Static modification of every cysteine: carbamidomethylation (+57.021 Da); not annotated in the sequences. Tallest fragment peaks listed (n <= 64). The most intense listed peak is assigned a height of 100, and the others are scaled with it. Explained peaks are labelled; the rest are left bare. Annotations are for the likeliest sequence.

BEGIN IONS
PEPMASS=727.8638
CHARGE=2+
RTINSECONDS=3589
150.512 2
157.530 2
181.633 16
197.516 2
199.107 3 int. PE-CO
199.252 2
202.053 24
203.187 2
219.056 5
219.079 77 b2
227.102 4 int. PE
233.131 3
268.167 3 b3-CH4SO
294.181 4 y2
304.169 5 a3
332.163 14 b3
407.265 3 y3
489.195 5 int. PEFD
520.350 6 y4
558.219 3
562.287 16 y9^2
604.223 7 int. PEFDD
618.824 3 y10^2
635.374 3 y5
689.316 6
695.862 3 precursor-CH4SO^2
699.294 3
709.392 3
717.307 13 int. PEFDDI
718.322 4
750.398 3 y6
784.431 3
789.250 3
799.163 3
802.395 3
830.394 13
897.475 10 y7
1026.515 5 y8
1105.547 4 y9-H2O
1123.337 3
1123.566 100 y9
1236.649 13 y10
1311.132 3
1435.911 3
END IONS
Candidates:
#1 AM(ox)IPEFDDIIFK (confidence 0.99)
Modifications: oxidation on M2
Molecular formula: C68H103N13O20S
Calculated monoisotopic mass: 1453.7163 Da
Precursor error: -2.2 ppm
Share of listed intensity explained: 73%
Measured neutral mass: 1453.713 Da

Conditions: The sample originates from Saccharomyces cerevisiae. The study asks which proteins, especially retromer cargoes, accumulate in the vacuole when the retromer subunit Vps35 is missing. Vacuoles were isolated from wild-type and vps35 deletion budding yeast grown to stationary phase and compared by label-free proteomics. Conditions of this sample: strain: BY4741; material: isolated vacuoles; genotype: wild type; time: stationary phase. Digestion enzyme: trypsin. Instrument: Orbitrap Eclipse (fragmentation by HCD).